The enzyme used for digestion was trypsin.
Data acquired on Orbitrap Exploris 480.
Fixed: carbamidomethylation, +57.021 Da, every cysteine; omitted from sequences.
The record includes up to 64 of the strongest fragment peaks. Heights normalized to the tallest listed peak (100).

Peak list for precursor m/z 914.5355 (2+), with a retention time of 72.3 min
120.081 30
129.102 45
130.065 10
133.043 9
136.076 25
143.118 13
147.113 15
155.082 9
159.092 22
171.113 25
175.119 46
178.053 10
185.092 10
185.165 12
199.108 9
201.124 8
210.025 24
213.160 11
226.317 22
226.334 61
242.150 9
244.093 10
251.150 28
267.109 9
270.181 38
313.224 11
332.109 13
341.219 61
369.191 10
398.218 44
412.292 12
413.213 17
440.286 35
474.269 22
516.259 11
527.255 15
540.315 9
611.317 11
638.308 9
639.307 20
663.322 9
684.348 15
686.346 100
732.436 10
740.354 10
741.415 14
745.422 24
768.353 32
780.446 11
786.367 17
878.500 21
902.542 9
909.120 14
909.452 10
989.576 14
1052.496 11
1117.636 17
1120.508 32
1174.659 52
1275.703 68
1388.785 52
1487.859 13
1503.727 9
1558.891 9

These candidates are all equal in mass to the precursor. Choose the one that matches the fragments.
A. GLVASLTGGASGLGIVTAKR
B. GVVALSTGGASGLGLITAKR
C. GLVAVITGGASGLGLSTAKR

Final answer: C, GLVAVITGGASGLGLSTAKR.

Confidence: 99%
Ions assigned:
1275.703 → y14
341.219 → b4
1388.785 → y15
1174.659 → y13
175.119 → y1
270.181 → b3
440.286 → b5
171.113 → b2
1117.636 → y12
989.576 → y10
143.118 → a2
1487.859 → y16
412.292 → a5
313.224 → a4
732.436 → y7
1558.891 → y17
902.542 → y9